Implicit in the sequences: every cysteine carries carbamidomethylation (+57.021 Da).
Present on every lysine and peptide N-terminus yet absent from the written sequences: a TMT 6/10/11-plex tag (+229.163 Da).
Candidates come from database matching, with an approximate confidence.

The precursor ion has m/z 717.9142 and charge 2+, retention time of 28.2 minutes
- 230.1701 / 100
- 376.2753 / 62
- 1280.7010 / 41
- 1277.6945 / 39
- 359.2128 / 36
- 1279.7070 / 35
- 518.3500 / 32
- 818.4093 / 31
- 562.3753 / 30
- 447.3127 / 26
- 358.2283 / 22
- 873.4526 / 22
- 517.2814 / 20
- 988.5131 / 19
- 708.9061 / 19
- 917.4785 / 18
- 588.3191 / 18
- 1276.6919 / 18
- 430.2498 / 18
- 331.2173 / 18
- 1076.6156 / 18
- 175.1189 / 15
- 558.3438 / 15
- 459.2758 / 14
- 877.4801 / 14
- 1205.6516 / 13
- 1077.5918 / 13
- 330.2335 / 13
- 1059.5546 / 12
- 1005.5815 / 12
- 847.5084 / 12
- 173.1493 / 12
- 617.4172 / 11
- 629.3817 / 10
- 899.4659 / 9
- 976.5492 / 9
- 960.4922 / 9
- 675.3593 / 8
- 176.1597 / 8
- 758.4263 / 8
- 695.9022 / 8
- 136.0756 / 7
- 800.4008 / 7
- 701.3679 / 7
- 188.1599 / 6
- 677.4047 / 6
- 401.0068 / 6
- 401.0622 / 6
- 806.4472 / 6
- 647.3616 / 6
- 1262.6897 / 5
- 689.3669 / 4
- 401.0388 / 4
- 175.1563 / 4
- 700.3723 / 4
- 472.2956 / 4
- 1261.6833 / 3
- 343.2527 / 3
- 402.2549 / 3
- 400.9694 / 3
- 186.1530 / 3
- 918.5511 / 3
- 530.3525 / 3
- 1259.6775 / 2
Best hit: QTVAEDSVK (very high, 99%)
Molecular formula: C56[13C]8H109N13[15N]2O21; Monoisotopic mass: 1433.8132 Da; Mass error: +0.5 ppm; Backbone bonds with an ion: 8 of 8; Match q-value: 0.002; From protein: Zinc finger FYVE domain-containing protein 16 (Zfyve16, D4ADF6); Location: 351-359; Species: Rattus norvegicus; Stretches of unproven order: none
Fragment assignments: 376.2753 y1 | 562.3753 y3 | 677.4047 y4 | 806.4472 y5 | 877.4801 y6 | 976.5492 y7 | 1077.5918 y8 | 358.2283 b1 | 459.2758 b2 | 558.3438 b3 | 629.3817 b4 | 758.4263 b5 | 873.4526 b6 | 960.4922 b7 | 1059.5546 b8 | 330.2335 a1 | 530.3525 a3 | 708.9061 parent-H2O 2+ | 230.1701 intact tag
Probable co-eluting peptide: EASAETVAAK (2+, m/z 717.91): 430.2498 b2 | 447.3127 y2 | 517.2814 b3 | 518.3500 y3 | 588.3191 b4 | 617.4172 y4 | 818.4093 b6 | 847.5084 y6 | 917.4785 b7 | 988.5131 b8 | 1005.5815 y8 | 1076.6156 y9

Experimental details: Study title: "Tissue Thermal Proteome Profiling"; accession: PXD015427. The origin of the sample is Rattus norvegicus. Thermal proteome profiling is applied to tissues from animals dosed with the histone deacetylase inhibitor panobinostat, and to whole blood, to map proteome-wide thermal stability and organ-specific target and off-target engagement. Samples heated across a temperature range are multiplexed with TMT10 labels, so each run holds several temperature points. Enzyme: trypsin. Spectra were acquired by HCD fragmentation; the instrument was Q Exactive.